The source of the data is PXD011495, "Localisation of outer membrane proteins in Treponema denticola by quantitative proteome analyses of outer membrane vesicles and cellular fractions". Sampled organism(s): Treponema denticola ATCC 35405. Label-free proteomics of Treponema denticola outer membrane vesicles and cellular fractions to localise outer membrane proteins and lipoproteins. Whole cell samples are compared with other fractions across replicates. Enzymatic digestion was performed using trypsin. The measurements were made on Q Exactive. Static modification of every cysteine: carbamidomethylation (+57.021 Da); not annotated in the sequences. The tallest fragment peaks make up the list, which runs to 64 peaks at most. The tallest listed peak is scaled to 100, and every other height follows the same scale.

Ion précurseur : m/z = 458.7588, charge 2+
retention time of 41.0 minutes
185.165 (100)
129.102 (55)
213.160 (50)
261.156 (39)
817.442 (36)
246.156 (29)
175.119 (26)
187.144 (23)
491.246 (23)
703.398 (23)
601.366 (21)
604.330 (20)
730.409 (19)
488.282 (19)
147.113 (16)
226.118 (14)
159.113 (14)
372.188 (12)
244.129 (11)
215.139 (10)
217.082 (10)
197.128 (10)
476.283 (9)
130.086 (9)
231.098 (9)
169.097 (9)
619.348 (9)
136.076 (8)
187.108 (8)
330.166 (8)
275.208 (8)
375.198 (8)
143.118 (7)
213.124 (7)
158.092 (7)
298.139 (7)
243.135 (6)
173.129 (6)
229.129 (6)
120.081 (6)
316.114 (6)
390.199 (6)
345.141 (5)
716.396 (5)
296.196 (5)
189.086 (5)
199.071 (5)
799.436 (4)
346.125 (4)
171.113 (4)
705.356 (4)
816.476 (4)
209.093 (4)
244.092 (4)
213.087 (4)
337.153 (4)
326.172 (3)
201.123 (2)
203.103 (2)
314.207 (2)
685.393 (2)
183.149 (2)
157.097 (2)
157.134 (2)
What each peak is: 175.119: y1+ | 246.156: y2+ | 375.198: y3+ | 488.282: y4+ | 601.366: y5+ | 730.409: y6+ | 817.442: y7+ | 187.108: b2+ | 158.092: y1-NH3+ | 229.129: y2-NH3+ | 799.436: y7-H2O+ | 169.097: b2-H2O+ | 298.139: b3-H2O+ | 159.113: a2+ | 330.166: int SEL
Peptide candidates:
- VSELLEAR 99%
Modifications: none | Calculated mass: 915.5025 Da | Bond coverage: 7 of 7 | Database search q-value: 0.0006 | Protein: DNA-directed RNA polymerase subunit beta' (rpoC, Q73JJ8) | Residues: 1150-1157 | Protein's organism: Treponema denticola | Measured neutral mass: 915.503 Da
Apparently also in the isolation window: VLVLTENK (2+, m/z 458.28): 147.113: y1+ | 213.160: b2+ | 261.156: y2+ | 390.199: y3+ | 491.246: y4+ | 604.330: y5+ | 703.398: y6+